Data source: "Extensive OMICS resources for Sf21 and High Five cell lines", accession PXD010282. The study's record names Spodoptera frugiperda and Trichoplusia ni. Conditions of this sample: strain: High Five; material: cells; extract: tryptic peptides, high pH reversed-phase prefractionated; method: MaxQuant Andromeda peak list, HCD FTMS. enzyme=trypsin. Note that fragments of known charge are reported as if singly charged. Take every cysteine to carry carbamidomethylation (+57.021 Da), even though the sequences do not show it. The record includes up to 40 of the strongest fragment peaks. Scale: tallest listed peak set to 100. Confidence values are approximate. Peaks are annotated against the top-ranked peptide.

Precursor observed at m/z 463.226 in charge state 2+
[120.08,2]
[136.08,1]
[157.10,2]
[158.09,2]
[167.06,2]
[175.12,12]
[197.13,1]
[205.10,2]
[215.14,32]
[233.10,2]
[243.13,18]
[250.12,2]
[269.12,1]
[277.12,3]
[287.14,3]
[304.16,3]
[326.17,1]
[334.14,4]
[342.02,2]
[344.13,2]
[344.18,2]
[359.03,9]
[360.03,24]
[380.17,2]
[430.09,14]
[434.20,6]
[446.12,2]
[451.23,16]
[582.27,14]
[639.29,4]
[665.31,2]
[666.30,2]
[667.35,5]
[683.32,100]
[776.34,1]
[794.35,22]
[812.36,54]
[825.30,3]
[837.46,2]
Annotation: 175.12 = y1+ +R, 304.16 = y2+ +E, 451.23 = y3+ +F, 582.27 = y4+ +M, 683.32 = y5+ +T, 812.36 = y6+ +E, 243.13 = b2+ +IE, 344.18 = b3+ +T, 158.09 = y1-NH3+, 287.14 = y2-NH3+, 434.20 = y3-NH3+, 665.31 = y5-H2O+, 666.30 = y5-NH3+, 794.35 = y6-H2O+, 326.17 = b3-H2O+, 215.14 = a2+, 205.10 = internal TM-CO, 233.10 = internal TM, 277.12 = internal FE, 380.17 = internal TMF, 120.08 = F immonium
Best hit: IETMFER
Confidence in the match: very high
Other candidates: none found
Mods: none
Chemical formula: C40H64N10O13S
Intensity explained: 79%
Bonds covered: 6 of 6
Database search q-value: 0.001